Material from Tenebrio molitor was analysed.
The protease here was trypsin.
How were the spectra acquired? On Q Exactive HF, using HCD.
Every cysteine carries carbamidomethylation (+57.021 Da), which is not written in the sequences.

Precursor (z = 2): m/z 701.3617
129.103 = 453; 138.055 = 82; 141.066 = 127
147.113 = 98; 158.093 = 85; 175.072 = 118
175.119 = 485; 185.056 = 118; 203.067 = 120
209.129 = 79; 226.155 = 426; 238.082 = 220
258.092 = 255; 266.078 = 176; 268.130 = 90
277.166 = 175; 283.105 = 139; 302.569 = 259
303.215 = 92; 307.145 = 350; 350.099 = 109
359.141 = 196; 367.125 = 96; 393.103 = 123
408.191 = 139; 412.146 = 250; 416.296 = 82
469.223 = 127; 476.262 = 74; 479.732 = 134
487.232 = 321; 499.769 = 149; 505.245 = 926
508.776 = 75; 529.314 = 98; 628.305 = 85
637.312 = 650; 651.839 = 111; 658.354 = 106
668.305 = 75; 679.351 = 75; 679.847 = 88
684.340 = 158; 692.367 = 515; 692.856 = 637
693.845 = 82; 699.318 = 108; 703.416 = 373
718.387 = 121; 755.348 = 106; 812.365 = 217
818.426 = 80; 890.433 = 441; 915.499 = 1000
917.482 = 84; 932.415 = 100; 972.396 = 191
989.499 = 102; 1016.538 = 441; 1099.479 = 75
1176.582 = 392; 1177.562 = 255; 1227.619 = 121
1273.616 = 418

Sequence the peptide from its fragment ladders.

The precursor at m/z 701.3617 with charge 2+ has a neutral mass of 1400.709 Da.

y series, C-terminal end first, starting from the mass of water plus a proton (19.018):
y1 175.119: +156.101 = R
y2 303.215: +128.096 = K
y3 416.296: +113.081 = L/I
y(n) 703.416: +287.120 = a mass that would fit T + W
y(n) 818.426: +115.010 = D
y(n) 1016.538: +198.112 = a mass that would fit P + T
y(n) 1176.582: +160.044 = C(+57.02)
y(n) 1273.616: +97.034 = P
What remains between the final y ion and the whole peptide (MH+)? 128.10 = K

b ions read from the N-terminal end; the starting point is a proton (1.007):
b2 226.155: +225.148 = a mass that would fit K + P
b4 487.232: +261.077 = a mass that would fit C(+57.02) + T, or M(+15.99) + N
b6 699.318: +212.086 = a mass that would fit D + P
b(n) 1227.619: +528.301 = residues left unassigned
Whole peptide (MH+, less water) minus the last b ion: 156.09 = R

Across the two ladders, b 487.232 to the complement of y 1016.538: 101.05 = T
Across the two ladders, b 487.232 to the complement of y 818.426: 97.07 = P

From these steps alone: KPCTPD[gap 287.120]LKR. Any L could be I.

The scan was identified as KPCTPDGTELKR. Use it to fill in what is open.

Gap 287.120 -> GTE (287.112)
The peptide's calculated mass is 1400.708 Da.

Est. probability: 99%
Peak labels: y1 (175.119); y2 (303.215); y3 (416.296); y6 (703.416); y7 (818.426); y8 (915.499); y9 (1016.538); y9(2+) (508.776); y10 (1176.582); y11 (1273.616); y11(2+) (637.312); b2 (226.155); b4 (487.232); b6 (699.318); b11 (1227.619); y1-17 (158.093); y9-18(2+) (499.769); y11-18(2+) (628.305); b2-17 (209.129); b4-18 (469.223); precursor-18(2+) (692.367); precursor-17(2+) (692.856); PC internal (258.092); PCT internal (359.141)